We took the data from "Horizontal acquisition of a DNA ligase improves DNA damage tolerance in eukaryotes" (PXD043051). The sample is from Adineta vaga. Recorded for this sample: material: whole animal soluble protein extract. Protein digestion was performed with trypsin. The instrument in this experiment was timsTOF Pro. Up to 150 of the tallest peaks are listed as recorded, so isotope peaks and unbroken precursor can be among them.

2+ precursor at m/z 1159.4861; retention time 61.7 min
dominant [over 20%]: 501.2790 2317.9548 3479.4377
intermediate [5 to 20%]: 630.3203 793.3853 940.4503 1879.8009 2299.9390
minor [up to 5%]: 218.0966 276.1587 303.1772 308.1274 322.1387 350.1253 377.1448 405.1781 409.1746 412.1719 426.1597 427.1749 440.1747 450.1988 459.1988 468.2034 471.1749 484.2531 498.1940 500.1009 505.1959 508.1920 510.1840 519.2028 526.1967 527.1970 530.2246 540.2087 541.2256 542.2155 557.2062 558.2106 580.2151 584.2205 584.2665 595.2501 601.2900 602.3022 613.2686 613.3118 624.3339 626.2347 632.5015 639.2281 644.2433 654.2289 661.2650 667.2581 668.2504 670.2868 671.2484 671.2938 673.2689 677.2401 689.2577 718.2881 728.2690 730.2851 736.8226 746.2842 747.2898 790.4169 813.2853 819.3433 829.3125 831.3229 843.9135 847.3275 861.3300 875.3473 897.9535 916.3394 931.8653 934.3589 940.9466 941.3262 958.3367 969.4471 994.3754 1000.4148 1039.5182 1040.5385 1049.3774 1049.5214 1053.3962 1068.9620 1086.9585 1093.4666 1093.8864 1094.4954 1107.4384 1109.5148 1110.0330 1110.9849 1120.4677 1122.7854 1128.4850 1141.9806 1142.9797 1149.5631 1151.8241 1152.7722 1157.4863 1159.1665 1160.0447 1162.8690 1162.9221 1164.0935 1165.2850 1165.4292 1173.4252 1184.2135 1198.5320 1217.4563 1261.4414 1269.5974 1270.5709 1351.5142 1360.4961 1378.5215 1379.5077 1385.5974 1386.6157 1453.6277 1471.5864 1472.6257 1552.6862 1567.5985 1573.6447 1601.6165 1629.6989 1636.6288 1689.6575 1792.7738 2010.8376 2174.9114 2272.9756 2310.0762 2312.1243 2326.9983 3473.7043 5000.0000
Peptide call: SGYMSYGTSDDDVFYEPTQR
Est. probability: 99%
Modified residues: none; Elemental formula: C100H140N24O38S; Monoisotopic mass: 2316.9481 Da; Mass error: +4.1 ppm; Explained intensity: 67%; Bond coverage: 14 of 19; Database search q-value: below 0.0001; Residues the ladder does not order: S1-Y3, P17-T18, Q19-R20
Assigned peaks: p = 2317.95; y4 = 501.28; y5 = 630.32; y6 = 793.39; y7 = 940.45; y16 = 1879.80; b6-18 = 671.25; y17 = 2010.84; b6 = 689.26; b5 = 526.20; b8 = 847.33; y15 = 1792.77; b7 = 746.28; y14 = 1629.70; b8-18 = 829.31; b5 isotope = 527.20; b7 isotope = 747.29; a6 = 661.27; b3 = 308.13; y8 = 1039.52; b5-18 = 508.19; b7-18 = 728.27; b9 = 934.36; b13 = 1378.52; y4-17 = 484.25; int. SYGT = 409.17; a7 = 718.29; b9-18 = 916.34; y19-17(2+) = 1107.44; b10 = 1049.38; int. YGT = 322.14; y12-18 = 1453.63; b12-18 = 1261.44; b13-18 = 1360.50; y2 = 303.18